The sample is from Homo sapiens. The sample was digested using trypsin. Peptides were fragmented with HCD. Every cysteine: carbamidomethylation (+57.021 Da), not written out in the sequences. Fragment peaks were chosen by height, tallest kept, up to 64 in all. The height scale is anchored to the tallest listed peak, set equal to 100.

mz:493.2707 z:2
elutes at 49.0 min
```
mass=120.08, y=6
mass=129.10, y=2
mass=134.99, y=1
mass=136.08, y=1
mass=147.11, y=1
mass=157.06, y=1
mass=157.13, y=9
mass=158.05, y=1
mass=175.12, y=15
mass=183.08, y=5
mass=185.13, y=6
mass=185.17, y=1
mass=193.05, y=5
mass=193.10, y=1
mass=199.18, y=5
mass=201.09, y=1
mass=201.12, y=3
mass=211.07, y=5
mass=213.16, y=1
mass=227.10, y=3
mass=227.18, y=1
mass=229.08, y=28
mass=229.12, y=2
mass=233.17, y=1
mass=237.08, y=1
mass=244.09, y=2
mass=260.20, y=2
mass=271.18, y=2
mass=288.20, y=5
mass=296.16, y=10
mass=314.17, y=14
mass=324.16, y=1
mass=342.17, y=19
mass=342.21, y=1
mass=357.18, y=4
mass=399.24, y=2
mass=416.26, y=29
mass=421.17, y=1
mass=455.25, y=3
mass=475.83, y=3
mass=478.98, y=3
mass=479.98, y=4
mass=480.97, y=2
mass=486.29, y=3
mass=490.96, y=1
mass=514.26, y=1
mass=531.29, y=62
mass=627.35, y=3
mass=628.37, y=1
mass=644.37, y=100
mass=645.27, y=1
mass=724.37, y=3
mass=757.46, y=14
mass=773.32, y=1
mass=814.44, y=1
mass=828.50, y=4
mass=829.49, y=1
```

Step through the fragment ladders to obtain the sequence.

Taking the precursor at m/z 493.2707 with its charge of 2+, we get a neutral mass of 984.527 Da.

y ladder as read from the C-terminus, with water plus a proton (19.018) as the base:
y1 175.12: +156.10 = R
y2 288.20: +113.08 = L/I
y3 416.26: +128.06 = Q
y4 531.29: +115.03 = D
y5 644.37: +113.08 = L/I
y6 757.46: +113.09 = L/I
y7 828.50: +71.04 = A
End of the y ladder to MH+: 157.03 = D with the terminal +42.01

In the b series, reading runs from the N-terminus and begins at a proton (1.007):
b1 158.05: +157.04 = D with the terminal +42.01
b2 229.08: +71.03 = A
b3 342.17: +113.09 = L/I
b4 455.25: +113.08 = L/I

The peptide comes out as (ac)-DALLDQIR, calculated mass 984.524 Da. The mass differences alone cannot distinguish L from I.

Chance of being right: 99%
Annotation:
ion	m/z
y1	175.12
y2	288.20
y3	416.26
y4	531.29
y5	644.37
y6	757.46
y7	828.50
b1	158.05
b2	229.08
b3	342.17
b4	455.25
y2-NH3	271.18
y3-NH3	399.24
y4-NH3	514.26
y5-NH3	627.35
b2-H2O	211.07
b3-H2O	324.16
a2	201.09
a3	314.17
int. AL-CO	157.13
int. AL	185.13
int. LL-CO	199.18
int. LD-CO	201.12
int. LL	227.18
int. LD	229.12
int. DQ	244.09
int. LDQ	357.18